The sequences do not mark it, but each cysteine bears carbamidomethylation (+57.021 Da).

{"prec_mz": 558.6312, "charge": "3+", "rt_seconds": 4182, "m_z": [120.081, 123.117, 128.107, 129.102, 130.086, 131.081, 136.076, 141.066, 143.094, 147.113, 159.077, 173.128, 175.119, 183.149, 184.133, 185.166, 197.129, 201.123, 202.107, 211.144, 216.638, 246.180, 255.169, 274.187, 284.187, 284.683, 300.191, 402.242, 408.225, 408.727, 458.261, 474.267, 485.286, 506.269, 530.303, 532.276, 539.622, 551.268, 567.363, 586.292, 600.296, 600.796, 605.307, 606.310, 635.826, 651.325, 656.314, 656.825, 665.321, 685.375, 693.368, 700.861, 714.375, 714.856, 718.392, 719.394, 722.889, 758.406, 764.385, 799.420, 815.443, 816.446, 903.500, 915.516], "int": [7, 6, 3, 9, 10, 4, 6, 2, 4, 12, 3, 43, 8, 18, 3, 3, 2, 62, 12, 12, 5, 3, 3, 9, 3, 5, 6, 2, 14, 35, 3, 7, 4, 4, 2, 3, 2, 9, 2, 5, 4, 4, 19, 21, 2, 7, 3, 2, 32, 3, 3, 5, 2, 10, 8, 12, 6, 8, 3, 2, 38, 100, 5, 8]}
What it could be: no reliable match
Observed mass: 1672.872 Da

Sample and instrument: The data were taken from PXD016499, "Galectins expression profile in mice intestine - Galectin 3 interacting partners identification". The sample comes from Mus musculus. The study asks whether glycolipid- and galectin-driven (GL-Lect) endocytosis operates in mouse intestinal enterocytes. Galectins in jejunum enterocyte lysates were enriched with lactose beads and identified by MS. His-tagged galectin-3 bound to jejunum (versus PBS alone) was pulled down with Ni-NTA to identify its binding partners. Conditions of this sample: strain: C57BL/6; material: jejunum enterocytes. Proteolysis: trypsin. Ion dissociation was performed by HCD.